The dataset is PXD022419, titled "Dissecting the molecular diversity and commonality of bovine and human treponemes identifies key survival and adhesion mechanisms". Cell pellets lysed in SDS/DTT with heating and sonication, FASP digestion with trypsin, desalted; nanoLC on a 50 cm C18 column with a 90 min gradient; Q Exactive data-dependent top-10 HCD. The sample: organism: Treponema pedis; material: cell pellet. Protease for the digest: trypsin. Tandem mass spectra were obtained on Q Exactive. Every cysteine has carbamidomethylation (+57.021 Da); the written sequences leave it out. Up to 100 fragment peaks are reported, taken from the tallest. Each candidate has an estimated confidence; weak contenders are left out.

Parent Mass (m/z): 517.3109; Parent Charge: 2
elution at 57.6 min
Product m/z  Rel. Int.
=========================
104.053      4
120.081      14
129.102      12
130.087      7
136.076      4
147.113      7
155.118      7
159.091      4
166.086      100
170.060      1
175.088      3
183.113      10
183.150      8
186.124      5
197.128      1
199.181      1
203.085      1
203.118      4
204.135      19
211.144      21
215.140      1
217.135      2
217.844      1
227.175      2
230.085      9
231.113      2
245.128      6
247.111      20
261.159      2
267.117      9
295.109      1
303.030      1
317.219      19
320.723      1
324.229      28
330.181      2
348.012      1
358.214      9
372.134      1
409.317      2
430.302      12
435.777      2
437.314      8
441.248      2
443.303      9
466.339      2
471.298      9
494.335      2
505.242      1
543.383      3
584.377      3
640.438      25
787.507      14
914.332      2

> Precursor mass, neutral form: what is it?
The value is 1032.607 Da, the product of (m/z − 1.00728) and 2.

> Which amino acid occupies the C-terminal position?
That is lysine (K).

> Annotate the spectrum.
Imm-M = 104.053, Imm-F = 120.081, y1-H2O+ = 129.102, y1-NH3+ = 130.087, y1+ = 147.113, b2-CH4SO+ = 183.113, y2-H2O+ = 186.124, y2+ = 204.135, b2+ = 247.111, y3+ = 317.219, y6++ = 320.723, PLL internal = 324.229, b3-CH4SO+ = 330.181, FPL internal = 358.214, y4+ = 430.302, PLLL internal = 437.314, FPLL internal = 471.298, PLLLG internal = 494.335, y5+ = 543.383, y6+ = 640.438, y7+ = 787.507

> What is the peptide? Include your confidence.
VM(ox)FPLLLGK
Reliability: 0.99

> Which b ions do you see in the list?
b2.

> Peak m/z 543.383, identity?
The ion y5+ accounts for m/z 543.383: the last 5 residues (LLLGK), charge 1+.

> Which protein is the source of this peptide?
Tryptophanase (tnaA, S5ZUW7, Treponema pedis), residues 110 to 118.